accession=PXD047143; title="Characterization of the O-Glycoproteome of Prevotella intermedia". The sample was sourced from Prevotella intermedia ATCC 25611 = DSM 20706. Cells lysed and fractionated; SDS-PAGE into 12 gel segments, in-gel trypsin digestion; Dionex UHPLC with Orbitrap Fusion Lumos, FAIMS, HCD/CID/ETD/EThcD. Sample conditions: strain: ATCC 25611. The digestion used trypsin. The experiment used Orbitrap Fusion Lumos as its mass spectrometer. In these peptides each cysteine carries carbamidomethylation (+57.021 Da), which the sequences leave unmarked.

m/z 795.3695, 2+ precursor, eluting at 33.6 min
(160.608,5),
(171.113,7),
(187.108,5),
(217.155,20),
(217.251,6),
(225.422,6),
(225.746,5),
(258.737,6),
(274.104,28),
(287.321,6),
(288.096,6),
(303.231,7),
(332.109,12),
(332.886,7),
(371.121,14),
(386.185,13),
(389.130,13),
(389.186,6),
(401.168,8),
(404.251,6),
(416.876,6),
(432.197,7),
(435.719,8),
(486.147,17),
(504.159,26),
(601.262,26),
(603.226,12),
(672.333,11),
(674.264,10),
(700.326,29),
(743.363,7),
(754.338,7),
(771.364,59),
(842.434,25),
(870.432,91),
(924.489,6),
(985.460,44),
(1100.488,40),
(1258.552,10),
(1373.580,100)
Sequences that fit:
#1 RGEEEVAVDDTGDVV (very high)
PTMs: none | Theoretical neutral mass: 1588.7217 Da | Mass error: +1.8 ppm | Bonds covered: 8 of 14 | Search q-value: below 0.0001 | Observed mass: 1588.724 Da
Peaks accounted for:
| m/z | ion |
|---|---|
| 1373.58 | b(13) |
| 870.43 | b(8) |
| 771.36 | b(7) |
| 985.46 | b(9) |
| 1100.49 | b(10) |
| 700.33 | b(6) |
| 274.10 | int. DTG |
| 601.26 | b(5) |
| 842.43 | a(8) |
| 217.16 | y(2) |
| 386.19 | b(7)^2 |
| 389.13 | int. DDTG |
| 332.11 | int. DDT |
| 672.33 | a(6) |
| 1258.55 | b(12) |
| 401.17 | int. AVDD |
| 435.72 | b(8)^2 |
| 171.11 | int. VA |
| 754.34 | b(7)-NH3 |
| 743.36 | a(7) |